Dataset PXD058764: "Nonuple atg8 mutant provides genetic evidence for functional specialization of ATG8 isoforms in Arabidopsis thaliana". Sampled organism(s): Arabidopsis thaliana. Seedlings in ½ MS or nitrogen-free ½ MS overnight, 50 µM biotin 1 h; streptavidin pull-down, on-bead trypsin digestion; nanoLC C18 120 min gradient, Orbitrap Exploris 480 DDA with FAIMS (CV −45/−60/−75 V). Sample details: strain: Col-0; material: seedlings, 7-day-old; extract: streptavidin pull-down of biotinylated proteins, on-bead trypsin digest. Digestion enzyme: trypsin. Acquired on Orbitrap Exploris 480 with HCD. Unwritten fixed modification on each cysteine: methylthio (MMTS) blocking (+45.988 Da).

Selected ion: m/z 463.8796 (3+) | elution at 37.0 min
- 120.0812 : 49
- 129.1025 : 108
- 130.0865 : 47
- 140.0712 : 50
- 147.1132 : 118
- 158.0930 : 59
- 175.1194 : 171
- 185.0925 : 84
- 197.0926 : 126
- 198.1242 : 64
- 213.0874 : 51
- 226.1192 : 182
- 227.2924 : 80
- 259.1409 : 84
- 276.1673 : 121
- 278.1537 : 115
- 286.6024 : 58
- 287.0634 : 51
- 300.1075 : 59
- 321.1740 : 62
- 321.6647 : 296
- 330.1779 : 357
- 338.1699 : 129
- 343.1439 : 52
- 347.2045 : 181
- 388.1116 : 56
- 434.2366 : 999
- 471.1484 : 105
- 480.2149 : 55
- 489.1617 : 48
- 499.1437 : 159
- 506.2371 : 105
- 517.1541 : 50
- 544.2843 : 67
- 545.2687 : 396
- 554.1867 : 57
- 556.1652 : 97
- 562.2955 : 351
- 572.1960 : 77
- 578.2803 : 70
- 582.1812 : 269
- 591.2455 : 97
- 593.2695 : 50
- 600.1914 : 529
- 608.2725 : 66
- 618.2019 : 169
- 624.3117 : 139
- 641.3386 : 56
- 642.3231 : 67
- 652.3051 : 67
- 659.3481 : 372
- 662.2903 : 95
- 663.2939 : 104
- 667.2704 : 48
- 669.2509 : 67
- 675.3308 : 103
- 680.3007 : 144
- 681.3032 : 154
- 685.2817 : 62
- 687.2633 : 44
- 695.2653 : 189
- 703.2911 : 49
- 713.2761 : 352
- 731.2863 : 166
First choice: ETCHTLPQSATR
Reliability: confident
Matched intensity: 63%
Neutral mass: 1388.617 Da
Order not fixed by the main ion series: E1-H4
Peak assignments: y4 = 434.2366; b5-18 = 600.1914; y5-17 = 545.2687; y6 = 659.3481; y6^2+ = 330.1779; b6-18 = 713.2761; y5 = 562.2955; y6-17^2+ = 321.6647; int. PQ = 226.1192; y3 = 347.2045; y1 = 175.1194; b5 = 618.2019; b6 = 731.2863; b4-18 = 499.1437; y2 = 276.1673; y2-17 = 259.1409; y5-18 = 544.2843; y6-17 = 642.3231; int. PQ-28 = 198.1242; y6-18^2+ = 321.1740; y1-17 = 158.0930; y6-18 = 641.3386; int. TCH = 388.1116; b2-18 = 213.0874; int. CH = 287.0634; b4 = 517.1541; a6 = 703.2911; a4 = 489.1617